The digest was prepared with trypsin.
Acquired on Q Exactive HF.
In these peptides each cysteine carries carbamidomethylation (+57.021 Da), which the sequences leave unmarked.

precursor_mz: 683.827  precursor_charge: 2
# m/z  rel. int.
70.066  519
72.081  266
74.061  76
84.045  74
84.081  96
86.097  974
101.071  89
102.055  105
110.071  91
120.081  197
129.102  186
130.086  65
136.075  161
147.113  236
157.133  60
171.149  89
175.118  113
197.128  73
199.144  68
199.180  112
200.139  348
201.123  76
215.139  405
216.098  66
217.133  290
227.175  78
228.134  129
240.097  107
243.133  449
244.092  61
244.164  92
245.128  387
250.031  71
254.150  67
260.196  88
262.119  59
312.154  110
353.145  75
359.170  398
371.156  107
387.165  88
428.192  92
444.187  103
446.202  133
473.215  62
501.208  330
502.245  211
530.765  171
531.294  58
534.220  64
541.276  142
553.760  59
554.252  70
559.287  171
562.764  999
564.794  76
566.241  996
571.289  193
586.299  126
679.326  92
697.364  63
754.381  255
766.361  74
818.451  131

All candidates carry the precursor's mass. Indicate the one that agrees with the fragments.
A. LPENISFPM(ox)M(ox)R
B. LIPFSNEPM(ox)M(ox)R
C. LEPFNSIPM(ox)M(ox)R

Candidate C, LEPFNSIPM(ox)M(ox)R. Matched b and y ions by option: 2 for A, 3 for B and 6 for C.

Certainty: near certain, 99%
What each peak is: imm. P = 70.066 | imm. E-18 = 84.045 | imm. L/I = 86.097 | imm. E = 102.055 | imm. F = 120.081 | y1 = 175.118 | int SI = 201.123 | a2 = 215.139 | int PF-28 = 217.133 | b2 = 243.133 | int PF = 245.128 | int FN = 262.119 | int PFN = 359.170 | int PFNS = 446.202 | y4-64 = 502.245 | y9-64^2+ = 530.765 | y9-18^2+ = 553.760 | y9-17^2+ = 554.252 | int PFNSI = 559.287 | y9^2+ = 562.764 | y4 = 566.241 | y5 = 679.326 | y6 = 766.361